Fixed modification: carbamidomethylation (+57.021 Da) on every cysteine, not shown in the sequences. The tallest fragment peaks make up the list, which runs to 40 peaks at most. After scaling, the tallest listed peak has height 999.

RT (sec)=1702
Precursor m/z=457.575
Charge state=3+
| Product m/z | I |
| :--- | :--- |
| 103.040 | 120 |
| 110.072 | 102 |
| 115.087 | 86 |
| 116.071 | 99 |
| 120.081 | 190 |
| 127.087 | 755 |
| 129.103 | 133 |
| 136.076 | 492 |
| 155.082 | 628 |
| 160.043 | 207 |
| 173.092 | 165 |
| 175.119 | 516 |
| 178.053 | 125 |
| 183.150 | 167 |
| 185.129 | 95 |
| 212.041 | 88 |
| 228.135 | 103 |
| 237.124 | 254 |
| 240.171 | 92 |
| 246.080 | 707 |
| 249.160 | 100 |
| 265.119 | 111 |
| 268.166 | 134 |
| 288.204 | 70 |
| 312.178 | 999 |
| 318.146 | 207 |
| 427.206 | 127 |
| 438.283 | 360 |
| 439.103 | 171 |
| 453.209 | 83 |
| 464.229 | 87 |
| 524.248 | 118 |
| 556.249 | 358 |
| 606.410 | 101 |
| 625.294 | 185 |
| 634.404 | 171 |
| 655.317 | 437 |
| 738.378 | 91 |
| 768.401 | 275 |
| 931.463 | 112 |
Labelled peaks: 175.119 [y1], 312.178 [y2], 427.206 [y3], 556.249 [y4], 655.317 [y5], 768.401 [y6], 931.463 [y7], 155.082 [b2], 268.166 [b3], 127.087 [a2], 240.171 [a3], 173.092 [internal AT], 185.129 [internal IA], 237.124 [internal TY-CO], 265.119 [internal TY], 110.072 [immonium H], 136.076 [immonium Y]
Likeliest peptide: GPIATYLVEDHR
Probability: 99%
PTMs: none | Chemical formula: C61H95N17O19 | Monoisotopic mass: 1369.6990 Da | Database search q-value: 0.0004 | Protein match: Hemerythrin-like domain-containing protein (NITINOP_0167, A0A0S4KLA6) | Protein positions: 10-21 | Taxon: Candidatus Nitrospira | Stretches of unproven order: G1-P2, A4-T5

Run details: Sample: Candidatus Nitrospira inopinata. The peptides come from proteins digested with trypsin. Precursors were fragmented using HCD; instrument: Q Exactive HF.